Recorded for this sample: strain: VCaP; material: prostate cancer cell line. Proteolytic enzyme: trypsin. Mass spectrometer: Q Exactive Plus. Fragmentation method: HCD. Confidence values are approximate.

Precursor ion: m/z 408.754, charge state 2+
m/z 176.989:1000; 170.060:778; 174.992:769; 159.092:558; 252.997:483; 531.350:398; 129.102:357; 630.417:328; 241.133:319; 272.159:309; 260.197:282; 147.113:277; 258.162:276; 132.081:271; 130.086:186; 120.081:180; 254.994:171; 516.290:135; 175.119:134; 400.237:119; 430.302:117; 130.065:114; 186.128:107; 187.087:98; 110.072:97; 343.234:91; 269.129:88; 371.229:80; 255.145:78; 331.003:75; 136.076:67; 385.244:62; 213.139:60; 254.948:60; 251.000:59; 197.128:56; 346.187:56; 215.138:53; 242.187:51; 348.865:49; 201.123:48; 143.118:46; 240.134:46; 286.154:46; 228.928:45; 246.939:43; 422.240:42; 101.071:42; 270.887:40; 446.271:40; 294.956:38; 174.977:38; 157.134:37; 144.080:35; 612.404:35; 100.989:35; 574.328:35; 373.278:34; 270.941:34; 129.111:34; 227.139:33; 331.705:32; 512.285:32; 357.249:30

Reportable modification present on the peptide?
No, none to report.

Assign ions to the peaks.
147.11 -> y1 +K | 260.20 -> y2 +L | 373.28 -> y3 +L | 430.30 -> y4 +G | 531.35 -> y5 +T | 630.42 -> y6 +V | 286.15 -> b2 +WV | 129.10 -> y1-H2O | 130.09 -> y1-NH3 | 242.19 -> y2-H2O | 612.40 -> y6-H2O | 258.16 -> a2 | 400.24 -> parent-NH3 2+ | 272.16 -> internal-TGL | 371.23 -> internal-VTGL | 385.24 -> internal-TGLL | 159.09 -> imm(W)

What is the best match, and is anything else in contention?
WVTGLLK (0.99)

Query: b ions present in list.
b2.

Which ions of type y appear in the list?
y1, y2, y3, y4, y5 and y6.

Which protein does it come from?
Up-regulator of cell proliferation (URGCP, Q8TCY9), residues 674 to 680.

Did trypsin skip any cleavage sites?
None.